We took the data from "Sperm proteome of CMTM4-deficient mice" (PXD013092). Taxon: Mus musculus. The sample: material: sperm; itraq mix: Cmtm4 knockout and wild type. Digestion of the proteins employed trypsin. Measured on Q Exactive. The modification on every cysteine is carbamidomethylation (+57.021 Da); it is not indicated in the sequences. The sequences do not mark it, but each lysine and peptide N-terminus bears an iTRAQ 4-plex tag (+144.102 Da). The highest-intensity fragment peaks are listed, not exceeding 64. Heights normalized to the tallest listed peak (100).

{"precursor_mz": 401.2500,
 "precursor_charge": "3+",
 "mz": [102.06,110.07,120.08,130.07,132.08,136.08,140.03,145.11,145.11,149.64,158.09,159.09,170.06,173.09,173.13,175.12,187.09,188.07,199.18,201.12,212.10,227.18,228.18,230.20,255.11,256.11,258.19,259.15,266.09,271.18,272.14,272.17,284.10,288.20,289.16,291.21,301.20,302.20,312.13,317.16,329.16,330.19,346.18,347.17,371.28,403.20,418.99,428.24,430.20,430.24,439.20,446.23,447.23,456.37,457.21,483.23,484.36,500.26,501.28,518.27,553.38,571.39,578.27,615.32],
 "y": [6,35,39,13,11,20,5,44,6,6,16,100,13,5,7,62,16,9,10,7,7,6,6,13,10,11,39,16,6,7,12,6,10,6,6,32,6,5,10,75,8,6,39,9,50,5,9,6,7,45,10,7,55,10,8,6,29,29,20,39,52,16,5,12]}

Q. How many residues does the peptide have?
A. The peptide is 10 residues long.

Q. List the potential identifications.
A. ILISLATGNR
Confidence: 99%

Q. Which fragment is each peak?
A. {"175.12": "y1", "447.23": "y4", "553.38": "b4-H2O", "371.28": "b2", "145.11": "intact tag", "346.18": "y3", "258.19": "b1", "518.27": "y5", "484.36": "b3", "500.26": "y5-H2O", "571.39": "b4", "158.09": "y1-NH3", "230.20": "a1", "272.14": "y2-NH3", "456.37": "a3", "199.18": "int. LI-CO", "329.16": "y3-NH3", "430.20": "y4-NH3", "201.12": "int. IS", "173.13": "int. IS-CO", "289.16": "y2", "227.18": "int. LI", "173.09": "int. AT"}

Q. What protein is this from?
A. Annexin A6 (Anxa6, P14824), residues 500 to 509; number of other genes with the same peptide: 1.

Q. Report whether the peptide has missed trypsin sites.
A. None present.

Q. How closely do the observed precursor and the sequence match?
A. Theoretical m/z 401.2510; mass error -2.5 ppm.